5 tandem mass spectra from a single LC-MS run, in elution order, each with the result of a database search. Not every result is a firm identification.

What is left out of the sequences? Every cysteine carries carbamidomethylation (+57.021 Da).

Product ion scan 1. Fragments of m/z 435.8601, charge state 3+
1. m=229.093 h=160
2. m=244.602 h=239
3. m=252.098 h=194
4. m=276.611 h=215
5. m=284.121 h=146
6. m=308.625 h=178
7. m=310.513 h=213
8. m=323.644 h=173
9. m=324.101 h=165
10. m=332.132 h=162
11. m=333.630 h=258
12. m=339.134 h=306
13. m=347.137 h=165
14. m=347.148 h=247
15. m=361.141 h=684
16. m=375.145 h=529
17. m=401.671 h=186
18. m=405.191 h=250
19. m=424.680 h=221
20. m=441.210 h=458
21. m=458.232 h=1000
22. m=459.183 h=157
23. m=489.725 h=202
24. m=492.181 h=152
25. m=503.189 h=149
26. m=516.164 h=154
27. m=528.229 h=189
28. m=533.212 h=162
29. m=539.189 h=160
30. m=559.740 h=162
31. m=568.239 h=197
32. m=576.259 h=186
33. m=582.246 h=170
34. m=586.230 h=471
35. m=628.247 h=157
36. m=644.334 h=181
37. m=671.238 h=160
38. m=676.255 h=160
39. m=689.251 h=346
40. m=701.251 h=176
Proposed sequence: WDDSTGSVEGPR
Confidence: 0.45
Annotation:
y4	458.232
y6 +SV	644.334
y4-17	441.210

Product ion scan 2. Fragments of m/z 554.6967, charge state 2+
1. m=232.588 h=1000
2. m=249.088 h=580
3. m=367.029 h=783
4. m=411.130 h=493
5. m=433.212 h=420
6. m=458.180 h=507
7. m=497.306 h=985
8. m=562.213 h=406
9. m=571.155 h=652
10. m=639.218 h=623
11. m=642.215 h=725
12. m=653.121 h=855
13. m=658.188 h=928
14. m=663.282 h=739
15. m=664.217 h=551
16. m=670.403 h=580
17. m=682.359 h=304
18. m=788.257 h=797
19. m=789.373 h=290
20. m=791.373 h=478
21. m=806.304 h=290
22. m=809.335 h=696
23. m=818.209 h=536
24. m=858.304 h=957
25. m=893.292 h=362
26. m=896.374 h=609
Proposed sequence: SYCCSSCGK
Confidence: 0.55
Annotation:
y7	858.304
b3 +SYC	411.130
b4 +C	571.155
b5 +S	658.188

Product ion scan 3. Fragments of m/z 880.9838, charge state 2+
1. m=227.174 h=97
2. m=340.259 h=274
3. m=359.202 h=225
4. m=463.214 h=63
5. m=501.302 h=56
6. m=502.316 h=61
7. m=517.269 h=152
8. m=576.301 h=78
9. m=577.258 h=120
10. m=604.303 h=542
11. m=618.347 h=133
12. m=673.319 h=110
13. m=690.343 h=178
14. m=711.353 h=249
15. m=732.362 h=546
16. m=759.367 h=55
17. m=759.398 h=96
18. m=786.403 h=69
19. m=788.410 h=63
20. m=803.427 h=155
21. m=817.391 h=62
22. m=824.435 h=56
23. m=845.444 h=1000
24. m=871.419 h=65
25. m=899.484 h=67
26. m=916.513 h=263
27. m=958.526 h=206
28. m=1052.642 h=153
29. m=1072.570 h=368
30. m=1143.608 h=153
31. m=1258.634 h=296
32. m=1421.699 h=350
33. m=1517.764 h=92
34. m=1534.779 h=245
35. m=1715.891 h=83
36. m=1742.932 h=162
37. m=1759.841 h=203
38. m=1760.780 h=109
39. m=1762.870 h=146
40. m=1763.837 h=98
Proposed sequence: LLIYGANQRQSGTPSR
Confidence: 0.85
Annotation:
y3 +PSR	359.202
y5 +GT	517.269
y6 +S	604.303
y7 +Q	732.362
y12	1258.634
y13 +Y	1421.699
y13(2+)	711.353
y14 +I	1534.779
y15(2+) +L	824.435
b2 +LL	227.174
b3 +I	340.259
y14-17	1517.764
y14-17(2+)	759.367

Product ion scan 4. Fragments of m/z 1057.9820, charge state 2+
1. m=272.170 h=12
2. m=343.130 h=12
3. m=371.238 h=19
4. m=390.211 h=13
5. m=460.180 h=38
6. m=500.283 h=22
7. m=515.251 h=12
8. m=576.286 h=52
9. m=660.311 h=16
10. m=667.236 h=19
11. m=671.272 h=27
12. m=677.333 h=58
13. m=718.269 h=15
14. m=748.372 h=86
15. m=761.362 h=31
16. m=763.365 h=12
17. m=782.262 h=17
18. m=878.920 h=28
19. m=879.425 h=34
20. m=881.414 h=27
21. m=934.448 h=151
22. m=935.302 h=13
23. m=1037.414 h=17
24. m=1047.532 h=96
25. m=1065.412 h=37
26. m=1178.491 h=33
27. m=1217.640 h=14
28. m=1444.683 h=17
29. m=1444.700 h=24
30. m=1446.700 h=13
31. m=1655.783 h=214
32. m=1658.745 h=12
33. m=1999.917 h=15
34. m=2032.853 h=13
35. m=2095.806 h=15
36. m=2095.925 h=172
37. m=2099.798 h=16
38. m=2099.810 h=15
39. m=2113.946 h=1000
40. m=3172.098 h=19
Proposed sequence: DGWTPNPLCTEILCDVPK
Confidence: 0.55
Annotation:
y12	1444.700
y14 +PN	1655.783
y15(2+) +T	878.920
y17 +GW	1999.917
b4	460.180
b6 +PN	671.272
b8 +PL	881.414
y15(2+) isotope	879.425

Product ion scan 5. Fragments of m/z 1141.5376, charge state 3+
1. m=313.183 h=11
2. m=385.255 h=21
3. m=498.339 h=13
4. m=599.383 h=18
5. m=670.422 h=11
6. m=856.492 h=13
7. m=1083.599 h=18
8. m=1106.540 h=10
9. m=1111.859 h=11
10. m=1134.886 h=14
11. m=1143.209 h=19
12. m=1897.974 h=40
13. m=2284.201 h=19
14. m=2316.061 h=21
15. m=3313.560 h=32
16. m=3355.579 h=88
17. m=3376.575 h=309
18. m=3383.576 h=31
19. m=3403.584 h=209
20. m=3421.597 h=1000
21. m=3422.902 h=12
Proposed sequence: AHHHQGGGHHPAPSPTASPSLSHRGSM[+15.9949]M[+15.9949]ASLPR
Confidence: 0.60
Annotation:
y3 +LPR	385.255

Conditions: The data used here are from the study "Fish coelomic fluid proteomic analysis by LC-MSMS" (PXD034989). Enzyme used for proteolysis: trypsin. Spectrometer: timsTOF Pro.